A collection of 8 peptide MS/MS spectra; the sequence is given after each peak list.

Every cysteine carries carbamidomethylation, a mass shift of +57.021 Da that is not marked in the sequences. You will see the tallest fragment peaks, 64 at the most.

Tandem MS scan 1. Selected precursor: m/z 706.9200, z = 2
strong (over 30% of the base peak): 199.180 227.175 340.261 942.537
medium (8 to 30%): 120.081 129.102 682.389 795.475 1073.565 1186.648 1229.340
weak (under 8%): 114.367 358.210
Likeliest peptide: LLLMFLDHVLAK
P(correct): 90%
Bond coverage: 5 of 11
Peak identities: 682.389 (y6), 795.475 (y7), 942.537 (y8), 1073.565 (y9), 1186.648 (y10), 227.175 (b2), 340.261 (b3), 129.102 (y1-18), 199.180 (a2), 120.081 (immonium F)

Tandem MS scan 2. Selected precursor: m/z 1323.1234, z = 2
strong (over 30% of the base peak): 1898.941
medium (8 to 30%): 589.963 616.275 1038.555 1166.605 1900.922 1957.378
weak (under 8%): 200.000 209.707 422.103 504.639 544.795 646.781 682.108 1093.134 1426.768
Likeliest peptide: MLQNEMPMDELFQPYFLETIR
P(correct): 90%
Bond coverage: 5 of 20
Peak identities: 1038.555 (y8), 1166.605 (y9), 1426.768 (y11), 1898.941 (y15), 616.275 (b5)

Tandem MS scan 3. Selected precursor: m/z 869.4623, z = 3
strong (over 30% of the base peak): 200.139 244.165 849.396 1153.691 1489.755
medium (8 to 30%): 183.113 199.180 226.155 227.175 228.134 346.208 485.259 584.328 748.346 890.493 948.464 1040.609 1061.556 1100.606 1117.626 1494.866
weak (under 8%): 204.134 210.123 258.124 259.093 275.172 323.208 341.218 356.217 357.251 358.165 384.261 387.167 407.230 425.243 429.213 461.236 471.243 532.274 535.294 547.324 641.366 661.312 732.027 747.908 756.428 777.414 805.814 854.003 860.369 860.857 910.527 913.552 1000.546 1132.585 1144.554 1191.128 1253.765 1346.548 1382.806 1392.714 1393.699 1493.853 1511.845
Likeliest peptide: QVLTEYGVKVPPYALVTSEADAAGK
P(correct): 99%
Bond coverage: 15 of 24
Peak identities: 204.134 (y2), 275.172 (y3), 346.208 (y4), 461.236 (y5), 532.274 (y6), 661.312 (y7), 748.346 (y8), 849.396 (y9), 948.464 (y10), 1061.556 (y11), 1132.585 (y12), 1392.714 (y14), 1489.755 (y15), 228.134 (b2), 341.218 (b3), 1117.626 (b10), 258.124 (y6-17^2), 210.123 (b2-18), 323.208 (b3-18), 425.243 (b4-17), 1000.546 (b9-18), 1100.606 (b10-17), 200.139 (a2), 384.261 (int(GVKV)), 429.213 (int(PPYA)), 641.366 (int(PPYALV))

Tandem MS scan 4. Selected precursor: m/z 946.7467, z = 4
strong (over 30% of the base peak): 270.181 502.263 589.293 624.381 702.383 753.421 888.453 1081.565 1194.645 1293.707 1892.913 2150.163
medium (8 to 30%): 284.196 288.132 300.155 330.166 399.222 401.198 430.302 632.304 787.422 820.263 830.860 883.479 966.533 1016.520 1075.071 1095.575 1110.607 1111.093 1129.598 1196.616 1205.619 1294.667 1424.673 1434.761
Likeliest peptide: VAVETSDSKVYNGTLAGVDDKLDIVLDNVEGHGILK
P(correct): 90%
Bond coverage: 13 of 35
Peak identities: 430.302 (y4), 624.381 (y6), 753.421 (y7), 966.533 (y9), 1081.565 (y10), 1194.645 (y11), 1293.707 (y12), 1075.071 (y20^2), 1110.607 (y21^2), 1095.575 (y31^3), 270.181 (b3), 399.222 (b4), 1016.520 (b10), 1294.667 (y25-17^2), 284.196 (int(GIL)), 300.155 (int(AVE)), 330.166 (int(VET))

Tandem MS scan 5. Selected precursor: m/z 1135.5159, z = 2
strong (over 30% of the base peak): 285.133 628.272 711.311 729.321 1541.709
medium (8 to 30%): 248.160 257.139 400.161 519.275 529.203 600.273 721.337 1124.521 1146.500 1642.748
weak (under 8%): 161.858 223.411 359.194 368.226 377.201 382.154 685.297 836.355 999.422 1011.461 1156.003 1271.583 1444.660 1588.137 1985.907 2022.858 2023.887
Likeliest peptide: HFDEVTPGGAIFYDSDAAETK
P(correct): 99%
Bond coverage: 14 of 20
Peak identities: 248.160 (y2), 377.201 (y3), 519.275 (y5), 721.337 (y7), 836.355 (y8), 999.422 (y9), 1146.500 (y10), 1444.660 (y14), 1541.709 (y15), 1642.748 (y16), 1985.907 (y19), 285.133 (b2), 400.161 (b3), 529.203 (b4), 628.272 (b5), 729.321 (b6), 1011.461 (b10), 1124.521 (b11), 1271.583 (b12), 2022.858 (b19), 359.194 (y3-18), 382.154 (b3-18), 711.311 (b6-18), 257.139 (a2), 600.273 (a5)

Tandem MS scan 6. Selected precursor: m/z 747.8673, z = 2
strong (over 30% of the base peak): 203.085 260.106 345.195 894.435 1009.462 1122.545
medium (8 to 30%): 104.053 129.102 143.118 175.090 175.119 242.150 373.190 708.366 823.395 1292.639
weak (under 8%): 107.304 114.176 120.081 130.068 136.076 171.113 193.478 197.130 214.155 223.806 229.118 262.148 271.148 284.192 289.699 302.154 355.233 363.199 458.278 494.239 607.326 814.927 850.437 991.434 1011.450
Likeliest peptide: MAGLIDADTLMTSR
P(correct): 99%
Bond coverage: 12 of 13
Peak identities: 175.119 (y1), 262.148 (y2), 363.199 (y3), 494.239 (y4), 607.326 (y5), 708.366 (y6), 823.395 (y7), 894.435 (y8), 1009.462 (y9), 1122.545 (y10), 203.085 (b2), 260.106 (b3), 373.190 (b4), 175.090 (a2), 345.195 (a4), 143.118 (int(GL-28)), 171.113 (int(GL)), 229.118 (int(ID)), 242.150 (int(AGL)), 355.233 (int(AGLI)), 104.053 (immonium M)

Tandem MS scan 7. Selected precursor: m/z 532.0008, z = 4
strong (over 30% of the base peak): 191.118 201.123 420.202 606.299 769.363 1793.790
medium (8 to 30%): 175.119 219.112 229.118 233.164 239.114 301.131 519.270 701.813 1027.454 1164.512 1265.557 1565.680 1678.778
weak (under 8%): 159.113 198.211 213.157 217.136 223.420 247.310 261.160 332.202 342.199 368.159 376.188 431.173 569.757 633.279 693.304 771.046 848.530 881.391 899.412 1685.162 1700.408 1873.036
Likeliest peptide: AFLDIYHTHEEYSVNMR
P(correct): 99%
Bond coverage: 13 of 16
Peak identities: 175.119 (y1), 420.202 (y3), 519.270 (y4), 606.299 (y5), 769.363 (y6), 1027.454 (y8), 1164.512 (y9), 1265.557 (y10), 633.279 (y10^2), 701.813 (y11^2), 1565.680 (y12), 1678.778 (y13), 1793.790 (y14), 219.112 (b2), 332.202 (b3), 881.391 (y7-17), 693.304 (y11-17^2), 191.118 (a2), 201.123 (int(LD-28)), 229.118 (int(LD)), 233.164 (int(FL-28)), 239.114 (int(HT)), 261.160 (int(FL)), 301.131 (int(YH)), 342.199 (int(LDI)), 368.159 (int(THE)), 376.188 (int(FLD))

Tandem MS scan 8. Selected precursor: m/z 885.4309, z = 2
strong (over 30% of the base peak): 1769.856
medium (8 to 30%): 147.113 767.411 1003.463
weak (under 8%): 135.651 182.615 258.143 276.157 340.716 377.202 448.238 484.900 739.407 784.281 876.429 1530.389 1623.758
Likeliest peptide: VDRDAPIPAEEEATEK
P(correct): 90%
Bond coverage: 5 of 15
Peak identities: 147.113 (y1), 276.157 (y2), 377.202 (y3), 448.238 (y4), 1003.463 (y9), 767.411 (b7), 1623.758 (b15), 258.143 (y2-18), 876.429 (precursor-18^2), 1769.856 (precursor)

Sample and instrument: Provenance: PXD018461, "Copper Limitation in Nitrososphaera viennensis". Origin (species): Nitrososphaera viennensis EN76. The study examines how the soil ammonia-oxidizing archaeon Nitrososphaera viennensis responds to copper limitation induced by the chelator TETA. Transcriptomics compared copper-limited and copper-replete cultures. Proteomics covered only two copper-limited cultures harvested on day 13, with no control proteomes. The enzyme used for digestion was trypsin. Instrument: Q Exactive Plus. Peaks come from MaxQuant's processed lists, in which most multiply charged fragments are given as 1+.